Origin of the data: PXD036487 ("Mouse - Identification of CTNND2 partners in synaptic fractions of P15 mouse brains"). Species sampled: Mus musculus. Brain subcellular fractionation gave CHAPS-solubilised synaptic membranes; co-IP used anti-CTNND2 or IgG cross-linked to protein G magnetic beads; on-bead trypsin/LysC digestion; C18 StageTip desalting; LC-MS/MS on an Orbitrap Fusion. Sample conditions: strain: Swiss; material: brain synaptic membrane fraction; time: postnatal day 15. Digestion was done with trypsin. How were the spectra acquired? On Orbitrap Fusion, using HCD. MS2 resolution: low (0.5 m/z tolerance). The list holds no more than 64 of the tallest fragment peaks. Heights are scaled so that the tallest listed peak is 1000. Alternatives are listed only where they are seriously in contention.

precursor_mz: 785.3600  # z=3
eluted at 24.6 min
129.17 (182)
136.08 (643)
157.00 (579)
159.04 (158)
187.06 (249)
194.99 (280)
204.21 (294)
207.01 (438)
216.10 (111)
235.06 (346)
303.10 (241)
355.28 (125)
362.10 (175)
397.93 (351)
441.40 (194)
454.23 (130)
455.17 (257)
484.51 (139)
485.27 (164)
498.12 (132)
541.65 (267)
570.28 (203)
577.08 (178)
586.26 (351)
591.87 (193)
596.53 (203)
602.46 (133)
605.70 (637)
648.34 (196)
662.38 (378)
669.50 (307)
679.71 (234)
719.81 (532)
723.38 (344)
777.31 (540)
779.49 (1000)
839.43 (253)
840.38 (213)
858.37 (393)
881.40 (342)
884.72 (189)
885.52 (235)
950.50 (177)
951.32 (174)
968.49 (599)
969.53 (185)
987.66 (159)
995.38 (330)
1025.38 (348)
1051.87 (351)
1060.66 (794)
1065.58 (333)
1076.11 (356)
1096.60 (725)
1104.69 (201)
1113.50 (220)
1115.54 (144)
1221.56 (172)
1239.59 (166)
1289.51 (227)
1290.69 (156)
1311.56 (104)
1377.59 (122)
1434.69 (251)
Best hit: YADSSGRNTLSSFSSAHMGGHGK
Confidence: near certain, 99%
Mods: none
Elemental formula: C97H148N32O35S
Calculated monoisotopic mass: 2353.0506 Da
Precursor error: +3.2 ppm
Matched intensity: 47%
Bonds covered: 11 of 22
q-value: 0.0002
Taxon: Mus musculus
Observed mass: 2353.058 Da
Residues the ladder does not order: Y1-A2, D3-L10, S15-A16, G19-H21
Assignments:
129.17,y1-H2O
136.08,immonium Y
187.06,y2-NH3
204.21,y2
207.01,a2
235.06,b2
362.10,y7++
397.93,y8++ or y4
441.40,y9++
455.17,y5
577.08,b11++
586.26,y6
723.38,y7
779.49,precursor-H2O+++
881.40,y9
884.72,b17++
968.49,y10
969.53,y10 iso1
1060.66,y21++
1065.58,b10
1076.11,b21++
1104.69,b22++
1115.54,y11
1221.56,b12-H2O
1239.59,b12
1289.51,y13
1290.69,y13 iso1